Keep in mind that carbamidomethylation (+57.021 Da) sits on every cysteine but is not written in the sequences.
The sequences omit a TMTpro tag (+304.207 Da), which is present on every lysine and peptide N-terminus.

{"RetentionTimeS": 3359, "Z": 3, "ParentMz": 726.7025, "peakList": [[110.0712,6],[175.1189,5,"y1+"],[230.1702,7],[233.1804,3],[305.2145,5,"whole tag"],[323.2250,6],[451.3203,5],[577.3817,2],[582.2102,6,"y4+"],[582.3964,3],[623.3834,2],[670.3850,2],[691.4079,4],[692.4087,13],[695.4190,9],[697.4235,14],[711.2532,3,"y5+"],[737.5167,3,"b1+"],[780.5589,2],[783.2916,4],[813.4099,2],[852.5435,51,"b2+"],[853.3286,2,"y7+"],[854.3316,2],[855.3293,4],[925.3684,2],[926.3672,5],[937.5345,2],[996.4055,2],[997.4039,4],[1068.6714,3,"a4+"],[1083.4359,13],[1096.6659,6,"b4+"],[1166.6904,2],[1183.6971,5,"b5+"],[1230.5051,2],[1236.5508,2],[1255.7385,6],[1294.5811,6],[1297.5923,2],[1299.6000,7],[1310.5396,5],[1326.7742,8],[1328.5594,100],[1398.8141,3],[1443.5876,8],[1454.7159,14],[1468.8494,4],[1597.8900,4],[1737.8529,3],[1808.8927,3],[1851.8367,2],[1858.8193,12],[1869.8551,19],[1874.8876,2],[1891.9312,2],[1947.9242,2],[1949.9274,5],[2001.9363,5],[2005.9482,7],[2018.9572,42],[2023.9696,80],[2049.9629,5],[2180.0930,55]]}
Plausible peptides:
* KDPFSAAAAECSCR (highly likely)
Molecular formula: C79[13C]14H150N22[15N]4O29S2
Calculated mass: 2177.0855 Da
Intensity explained: 14%
Cleavages seen: 8 of 13
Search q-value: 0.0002
Source protein: Glutathione hydrolase 7 (Ggt7, Q99MZ4)
Location: 90-103
Precursor neutral mass: 2177.086 Da
Order taken from the database: P3-F4, C11-C13

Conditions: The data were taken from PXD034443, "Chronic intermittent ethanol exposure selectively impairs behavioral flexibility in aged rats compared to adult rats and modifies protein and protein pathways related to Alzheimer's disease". Taxon: Rattus norvegicus. Sample details: material: hippocampus; time: young adult (8 weeks old at start); tmt mix: ethanol gavage and water gavage rats; fraction: 7. Digestion of the proteins employed trypsin. The mass spectrometer was Q Exactive HF.